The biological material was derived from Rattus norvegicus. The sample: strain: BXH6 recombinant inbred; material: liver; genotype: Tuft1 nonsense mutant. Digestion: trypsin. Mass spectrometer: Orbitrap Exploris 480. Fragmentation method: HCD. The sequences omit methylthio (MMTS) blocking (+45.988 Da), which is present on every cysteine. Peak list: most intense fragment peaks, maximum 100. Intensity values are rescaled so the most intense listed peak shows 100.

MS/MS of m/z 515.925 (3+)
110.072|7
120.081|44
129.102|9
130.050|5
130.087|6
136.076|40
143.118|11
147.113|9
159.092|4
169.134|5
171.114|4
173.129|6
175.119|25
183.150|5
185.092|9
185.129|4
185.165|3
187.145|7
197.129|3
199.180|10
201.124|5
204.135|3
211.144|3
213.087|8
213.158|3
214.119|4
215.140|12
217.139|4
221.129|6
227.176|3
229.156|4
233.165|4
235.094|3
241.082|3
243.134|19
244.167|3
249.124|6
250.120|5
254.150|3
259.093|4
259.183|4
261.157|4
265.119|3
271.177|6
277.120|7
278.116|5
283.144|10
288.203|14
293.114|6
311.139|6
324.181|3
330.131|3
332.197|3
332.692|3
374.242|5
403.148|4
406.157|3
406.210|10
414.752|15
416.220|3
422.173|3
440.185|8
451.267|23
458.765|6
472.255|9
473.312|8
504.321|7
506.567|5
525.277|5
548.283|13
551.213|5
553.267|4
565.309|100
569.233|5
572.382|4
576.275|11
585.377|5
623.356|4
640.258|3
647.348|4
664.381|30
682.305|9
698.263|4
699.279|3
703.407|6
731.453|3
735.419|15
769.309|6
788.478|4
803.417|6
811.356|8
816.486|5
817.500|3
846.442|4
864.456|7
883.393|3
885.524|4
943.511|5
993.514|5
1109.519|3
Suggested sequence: IEYFEEAVNYLR, 99%
Modified residues: none | Elemental formula: C72H104N16O22 | Calculated monoisotopic mass: 1544.7511 Da | Intensity explained: 56% | Backbone bonds with an ion: 9 of 11 | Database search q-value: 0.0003 | Order not fixed by the main ion series: I1-E2, Y3-F4
Peak annotations:
120.081 imm. F
136.076 imm. Y
143.118 int(AV-CO)
171.114 int(AV)
175.119 y(1)
214.119 int(VN)
215.140 a(2)
241.082 int(EE-H2O)
243.134 b(2)
249.124 int(FE-CO)
259.093 int(EE)
265.119 int(EY-CO)
271.177 y(2)-NH3
277.120 int(FE)
283.144 int(YF-CO)
288.203 y(2)
293.114 int(EY)
311.139 int(YF)
324.181 y(5)-NH3(2+)
330.131 int(EEA)
332.692 y(5)(2+)
451.267 y(3)
548.283 y(4)-NH3
553.267 b(4)
565.309 y(4)
647.348 y(5)-NH3
664.381 y(5)
682.305 b(5)
735.419 y(6)
811.356 b(6)
846.442 y(7)-H2O
864.456 y(7)